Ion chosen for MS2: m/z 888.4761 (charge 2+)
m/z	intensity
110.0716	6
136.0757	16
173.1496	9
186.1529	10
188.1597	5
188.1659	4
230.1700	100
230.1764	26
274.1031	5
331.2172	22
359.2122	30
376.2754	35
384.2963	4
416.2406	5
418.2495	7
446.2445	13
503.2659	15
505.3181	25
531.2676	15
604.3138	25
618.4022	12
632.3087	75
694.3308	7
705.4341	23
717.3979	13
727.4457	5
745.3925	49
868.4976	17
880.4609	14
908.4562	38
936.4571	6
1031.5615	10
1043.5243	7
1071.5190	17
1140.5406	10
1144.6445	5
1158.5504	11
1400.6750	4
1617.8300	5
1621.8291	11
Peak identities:
136.0757 imm(Y)
230.1700 cleaved tag
274.1031 internal-SGE
331.2172 a1
359.2122 b1
376.2754 y1
418.2495 a2
446.2445 b2
503.2659 b3
505.3181 y2
604.3138 a4
618.4022 y3
632.3087 b4
705.4341 y4
717.3979 a5
745.3925 b5
868.4976 y5
880.4609 a6
908.4562 b6
1031.5615 y6
1043.5243 a7
1071.5190 b7
1140.5406 b8-H2O
1144.6445 y7
1158.5504 b8
1400.6750 b10
Possible peptides:
  [TMT6plex]-ESGELYYSIEK[TMT6plex] 99%
Mods: a TMT 6/10/11-plex tag on the N-terminus and a TMT 6/10/11-plex tag on K11
Formula: C75[13C]8H128N14[15N]2O26
Mass error: -1.0 ppm
Bond coverage: 10 of 10
Organism: Homo sapiens

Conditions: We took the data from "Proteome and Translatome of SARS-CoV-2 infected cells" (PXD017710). The sample derives from Homo sapiens. Sample conditions: run type: fraction series; material: cells; fraction: 3. The digest was prepared with trypsin. The mass spectrometer used was Q Exactive HF, with HCD as the fragmentation method.